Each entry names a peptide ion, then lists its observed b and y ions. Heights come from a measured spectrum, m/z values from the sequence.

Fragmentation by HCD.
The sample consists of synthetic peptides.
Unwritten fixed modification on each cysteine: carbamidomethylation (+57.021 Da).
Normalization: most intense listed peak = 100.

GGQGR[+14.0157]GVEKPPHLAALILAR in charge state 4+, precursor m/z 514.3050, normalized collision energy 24
{115.0502, 5} "b2"
{175.1190, 3} "y1"
{236.6657, 5} "y4²⁺"
{246.1561, 8} "y2"
{293.2078, 3} "y5²⁺"
{313.6721, 2} "b7²⁺"
{328.7263, 1} "y6²⁺"
{359.2401, 31} "y3"
{378.1934, 4} "b8²⁺"
{405.5511, 32} "b12³⁺"
{420.7869, 11} "y8²⁺"
{442.2408, 2} "b9²⁺"
{443.2458, 55} "b13³⁺"
{466.9249, 91} "b14³⁺"
{472.3242, 41} "y4"
{476.9610, 1} "y13³⁺"
{489.3164, 1} "y9²⁺"
{490.6039, 92} "b15³⁺"
{528.2986, 26} "b16³⁺"
{565.9933, 5} "b17³⁺"
{585.4083, 30} "y5"
{586.3691, 25} "y11²⁺"
{604.7037, 33} "y17³⁺"
{607.8231, 100} "b12²⁺"
{626.3369, 3} "b7"
{647.3900, 29} "y18³⁺"
{650.4166, 4} "y12²⁺"
{656.4454, 52} "y6"
{664.3651, 7} "b13²⁺"
{699.8837, 6} "b14²⁺"
{714.9379, 10} "y13²⁺"
{727.4825, 46} "y7"
{735.4022, 24} "b15²⁺"
{755.3795, 7} "b8"
{791.9443, 28} "b16²⁺"
{840.5665, 6} "y8"
{848.4863, 9} "b17²⁺"
{883.4744, 2} "b9"

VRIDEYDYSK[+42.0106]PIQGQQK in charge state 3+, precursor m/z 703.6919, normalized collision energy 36
{147.1128, 5} "y1"
{256.1768, 2} "b2"
{275.1714, 4} "y2"
{399.7271, 18} "y7²⁺"
{403.2299, 2} "y3"
{446.2140, 1} "b7²⁺"
{460.2514, 25} "y4"
{484.2878, 16} "b4"
{484.7798, 4} "y8²⁺"
{588.3100, 23} "y5"
{613.3304, 15} "b5"
{701.3940, 14} "y6"
{776.3937, 5} "b6"
{798.4468, 100} "y7"
{891.4207, 81} "b7"
{968.5524, 4} "y8"
{1054.4840, 16} "b8"
{1055.5844, 1} "y9"
{1141.5160, 21} "b9"
{1311.6216, 10} "b10"

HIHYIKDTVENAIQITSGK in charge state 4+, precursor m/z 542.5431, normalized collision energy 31
{147.1128, 13} "y1"
{204.1343, 15} "y2"
{251.1503, 24} "b2"
{291.1663, 25} "y3"
{317.1819, 7} "y6²⁺"
{373.7240, 2} "y7²⁺"
{388.2092, 5} "b3"
{392.2140, 45} "y4"
{450.8982, 11} "b11³⁺"
{454.2429, 4} "b7²⁺"
{474.5772, 9} "b12³⁺"
{505.2980, 45} "y5"
{551.2725, 9} "b4"
{554.3009, 7} "b9²⁺"
{618.8222, 13} "b10²⁺"
{633.3566, 100} "y6"
{655.3461, 5} "b17³⁺"
{664.3566, 20} "b5"
{674.3532, 4} "b18³⁺"
{675.8437, 20} "b11²⁺"
{711.3622, 42} "b12²⁺"
{746.4407, 24} "y7"
{767.9042, 2} "b13²⁺"
{931.5208, 2} "y9"

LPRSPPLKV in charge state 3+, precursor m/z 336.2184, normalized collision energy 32
{118.0863, 5} "y1"
{211.1441, 7} "b2"
{227.6423, 2} "b4²⁺"
{246.1812, 45} "y2"
{276.1686, 3} "b5²⁺"
{277.1891, 2} "y5²⁺"
{324.6950, 1} "b6²⁺"
{359.2653, 5} "y3"
{367.2452, 9} "b3"
{398.7556, 1} "y7²⁺"
{447.2820, 9} "y8²⁺"
{454.2773, 16} "b4"
{456.3181, 13} "y4"
{551.3300, 4} "b5"
{553.3708, 4} "y5"
{648.3828, 100} "b6"
{761.4669, 2} "b7"

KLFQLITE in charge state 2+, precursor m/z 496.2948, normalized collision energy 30
{148.0604, 54} "y1"
{242.1863, 3} "b2"
{249.1081, 100} "y2"
{259.1603, 3} "b4²⁺"
{362.1922, 3} "y3"
{372.2444, 2} "b6²⁺"
{422.7682, 12} "b7²⁺"
{517.3133, 13} "b4"
{630.3973, 41} "b5"
{743.4814, 33} "b6"
{844.5291, 9} "b7"

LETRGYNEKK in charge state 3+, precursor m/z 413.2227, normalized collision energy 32
{147.1128, 40} "y1"
{243.1339, 11} "b2"
{275.2078, 26} "y2"
{404.2504, 2} "y3"
{498.2671, 80} "y8²⁺"
{518.2933, 4} "y4"
{562.7884, 100} "y9²⁺"
{720.3675, 2} "b6"
{738.3781, 12} "y6"
{834.4105, 3} "b7"
{963.4531, 2} "b8"

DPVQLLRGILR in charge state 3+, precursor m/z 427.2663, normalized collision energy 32
{175.1190, 11} "y1"
{213.0870, 10} "b2"
{288.2030, 2} "y2"
{307.7085, 4} "y5²⁺"
{312.1554, 2} "b3"
{364.2505, 13} "y6²⁺"
{420.7925, 21} "y7²⁺"
{458.3085, 7} "y4"
{484.8218, 100} "y8²⁺"
{534.3560, 96} "y9²⁺"
{582.8824, 12} "y10²⁺"

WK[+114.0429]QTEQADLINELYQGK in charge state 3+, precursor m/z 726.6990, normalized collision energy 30
{147.1128, 9} "y1"
{204.1343, 24} "y2"
{332.1928, 26} "y3"
{394.1903, 8} "b5²⁺"
{429.2245, 12} "b2"
{458.2196, 11} "b6²⁺"
{493.7382, 8} "b7²⁺"
{495.2562, 42} "y4"
{551.2516, 31} "b8²⁺"
{557.2831, 12} "b3"
{607.7936, 8} "b9²⁺"
{608.3402, 27} "y5"
{658.3307, 8} "b4"
{737.3828, 23} "y6"
{785.8784, 6} "b12²⁺"
{787.3734, 26} "b5"
{851.4258, 100} "y7"
{915.4319, 14} "b6"
{964.5098, 45} "y8"
{986.4690, 6} "b7"
{1077.5939, 12} "y9"
{1101.4960, 30} "b8"
{1192.6208, 13} "y10"
{1214.5801, 17} "b9"
{1263.6580, 6} "y11"

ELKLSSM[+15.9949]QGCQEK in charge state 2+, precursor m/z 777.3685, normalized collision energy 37
{147.1128, 43} "y1"
{243.1339, 27} "b2"
{276.1554, 23} "y2"
{371.2289, 18} "b3"
{404.2140, 32} "y3"
{484.3130, 73} "b4"
{564.2446, 43} "y4"
{571.3450, 14} "b5"
{621.2661, 98} "y5"
{656.3052, 23} "y11²⁺"
{749.3246, 43} "y6"
{983.3921, 32} "y8"
{1070.4241, 100} "y9"
{1183.5082, 59} "y10"

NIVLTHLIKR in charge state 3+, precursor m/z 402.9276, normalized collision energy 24
{175.1190, 5} "y1"
{228.1343, 11} "b2"
{303.2139, 2} "y2"
{327.2027, 2} "b3"
{333.7241, 8} "y5²⁺"
{384.2480, 20} "y6²⁺"
{416.2980, 3} "y3"
{440.7900, 38} "y7²⁺"
{490.3242, 100} "y8²⁺"
{529.3820, 6} "y4"
{546.8662, 4} "y9²⁺"
{666.4410, 5} "y5"
{767.4886, 8} "y6"

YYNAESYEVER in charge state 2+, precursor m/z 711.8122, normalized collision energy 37
{175.1190, 48} "y1"
{304.1616, 10} "y2"
{327.1339, 30} "b2"
{403.2299, 26} "y3"
{441.1768, 15} "b3"
{512.2140, 2} "b4"
{532.2725, 17} "y4"
{695.3359, 23} "y5"
{782.3679, 84} "y6"
{911.4105, 56} "y7"
{982.4476, 55} "y8"
{1096.4906, 100} "y9"
{1259.5538, 14} "y10"

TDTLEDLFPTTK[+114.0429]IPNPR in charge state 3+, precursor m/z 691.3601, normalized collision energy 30
{175.1190, 3} "y1"
{217.0819, 46} "b2"
{242.1373, 2} "y4²⁺"
{272.1717, 9} "y2"
{318.1296, 27} "b3"
{386.2146, 4} "y3"
{419.7483, 3} "y6²⁺"
{431.2137, 3} "b4"
{470.2722, 8} "y7²⁺"
{483.2674, 88} "y4"
{520.7960, 4} "y8²⁺"
{569.3224, 100} "y9²⁺"
{596.3515, 27} "y5"
{642.8566, 30} "y10²⁺"
{675.2832, 5} "b6"
{699.3986, 2} "y11²⁺"
{756.9121, 3} "y12²⁺"
{788.3672, 6} "b7"
{821.4334, 8} "y13²⁺"
{838.4894, 16} "y6"
{877.9754, 3} "y14²⁺"
{928.4993, 3} "y15²⁺"
{935.4357, 4} "b8"
{939.5370, 14} "y7"
{986.0128, 1} "y16²⁺"
{1040.5847, 11} "y8"
{1137.6375, 85} "y9"
{1284.7059, 11} "y10"

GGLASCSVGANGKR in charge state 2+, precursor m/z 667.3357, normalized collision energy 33
{175.1190, 15} "y1"
{228.1343, 67} "b3"
{299.1714, 18} "b4"
{360.2354, 10} "y3"
{386.2034, 12} "b5"
{394.7223, 2} "y8²⁺"
{474.2783, 13} "y4"
{474.7376, 12} "y9²⁺"
{518.2537, 27} "y10²⁺"
{545.3154, 10} "y5"
{553.7722, 30} "y11²⁺"
{602.3369, 83} "y6"
{610.3142, 7} "y12²⁺"
{638.8250, 2} "y13²⁺"
{701.4053, 35} "y7"
{788.4373, 67} "y8"
{948.4680, 60} "y9"
{1035.5000, 100} "y10"
{1106.5371, 36} "y11"

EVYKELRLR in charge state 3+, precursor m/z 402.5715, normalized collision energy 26
{175.1190, 2} "y1"
{229.1183, 4} "b2"
{279.1977, 35} "y4²⁺"
{288.2030, 1} "y2"
{343.7190, 11} "y5²⁺"
{407.7665, 27} "y6²⁺"
{489.2982, 100} "y7²⁺"
{538.8324, 9} "y8²⁺"
{649.3192, 2} "b5"